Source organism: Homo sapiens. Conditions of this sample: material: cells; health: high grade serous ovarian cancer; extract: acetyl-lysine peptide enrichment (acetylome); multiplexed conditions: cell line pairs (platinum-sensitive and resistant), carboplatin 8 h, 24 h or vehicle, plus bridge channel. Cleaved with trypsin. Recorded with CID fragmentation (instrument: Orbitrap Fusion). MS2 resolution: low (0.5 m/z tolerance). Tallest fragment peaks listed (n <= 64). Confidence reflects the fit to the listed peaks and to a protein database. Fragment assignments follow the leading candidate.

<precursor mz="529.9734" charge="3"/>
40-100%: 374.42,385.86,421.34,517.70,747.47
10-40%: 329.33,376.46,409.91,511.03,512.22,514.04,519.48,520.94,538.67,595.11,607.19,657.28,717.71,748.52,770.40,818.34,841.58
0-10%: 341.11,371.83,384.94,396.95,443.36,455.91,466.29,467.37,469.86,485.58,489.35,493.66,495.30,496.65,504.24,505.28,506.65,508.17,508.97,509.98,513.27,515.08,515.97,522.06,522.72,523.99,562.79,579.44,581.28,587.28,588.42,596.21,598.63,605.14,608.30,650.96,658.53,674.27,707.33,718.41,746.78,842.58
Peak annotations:
y(6) 747.47
y(6) 2+ 374.42
y(7) 818.34
y(7) 2+ 409.91
b(4) 657.28
b(4) 2+ 329.33
b(5) 770.40
b(5) 2+ 385.86
b(6) 841.58
b(6) 2+ 421.34
y(6) 13C 748.52
b(6) 13C 842.58
Assignment: [TMT6plex]-AADK[Acetyl]LAPAQYIR - 99%
Calculated mass: 1586.8983 Da | Bonds covered: 3 of 11 | Species: Homo sapiens